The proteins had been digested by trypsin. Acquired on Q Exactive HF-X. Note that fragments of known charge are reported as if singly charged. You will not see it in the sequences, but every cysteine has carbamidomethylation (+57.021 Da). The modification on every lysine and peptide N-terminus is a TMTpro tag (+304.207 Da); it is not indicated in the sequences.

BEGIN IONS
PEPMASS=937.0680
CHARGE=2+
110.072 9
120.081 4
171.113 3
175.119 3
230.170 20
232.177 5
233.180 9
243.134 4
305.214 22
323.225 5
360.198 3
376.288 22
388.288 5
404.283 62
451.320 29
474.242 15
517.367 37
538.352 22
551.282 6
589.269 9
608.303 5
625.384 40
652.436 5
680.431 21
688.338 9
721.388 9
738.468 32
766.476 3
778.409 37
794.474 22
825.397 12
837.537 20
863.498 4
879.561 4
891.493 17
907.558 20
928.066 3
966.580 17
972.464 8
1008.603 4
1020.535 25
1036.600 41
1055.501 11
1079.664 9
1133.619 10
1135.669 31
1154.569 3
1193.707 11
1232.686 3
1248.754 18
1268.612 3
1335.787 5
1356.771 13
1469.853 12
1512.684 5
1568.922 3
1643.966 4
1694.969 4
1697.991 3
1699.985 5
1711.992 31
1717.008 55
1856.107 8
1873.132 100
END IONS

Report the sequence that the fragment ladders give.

The neutral mass calculated from the precursor m/z 937.0680 and charge 2+ is 1872.121 Da.

With water plus a proton (19.018) as the starting point, the y ladder from the C-terminus reads:
y1 451.320: +432.302 = K(+304.21)
y2 538.352: +87.032 = S
y3 625.384: +87.032 = S
y4 738.468: +113.084 = L/I
y5 837.537: +99.069 = V
y6 966.580: +129.043 = E
y7 1079.664: +113.084 = L/I
y8 1193.707: +114.043 = N
y9 1356.771: +163.064 = Y
y10 1469.853: +113.082 = L/I
Delta mass, final y ion to intact peptide (MH+): 403.28 = V with the terminal +304.21

b ladder, starting at 1.007 for a proton, read from the N-terminus:
b1 404.283: +403.276 = V with the terminal +304.21
b2 517.367: +113.084 = L/I
b3 680.431: +163.064 = Y
b4 794.474: +114.043 = N
b5 907.558: +113.084 = L/I
b6 1036.600: +129.042 = E
b7 1135.669: +99.069 = V
b8 1248.754: +113.085 = L/I
b9 1335.787: +87.033 = S
From the last b ion to the whole peptide (MH+, less water): 519.33 = a gap that fits K(+304.21) + S (order open)

Peptide matched to the spectrum: VLYNLEVLSSK, computed mass 1872.122 Da. Caveat: nothing in these steps tells L from I.

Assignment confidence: 0.99
Annotated peaks: 1873.13 (precursor), 404.28 (b1), 1036.60 (b6), 625.38 (y3), 517.37 (b2), 738.47 (y4), 1135.67 (b7), 451.32 (y1), 538.35 (y2), 305.21 (cleaved tag), 794.47 (b4), 376.29 (a1), 680.43 (b3), 907.56 (b5), 837.54 (y5), 1248.75 (b8), 966.58 (y6), 1356.77 (y9), 1469.85 (y10), 1193.71 (y8), 1079.66 (y7), 1335.79 (b9), 652.44 (a3), 879.56 (a5), 1008.60 (a6), 243.13 (internal-LE), 928.07 (precursor-18^2), 766.48 (a4)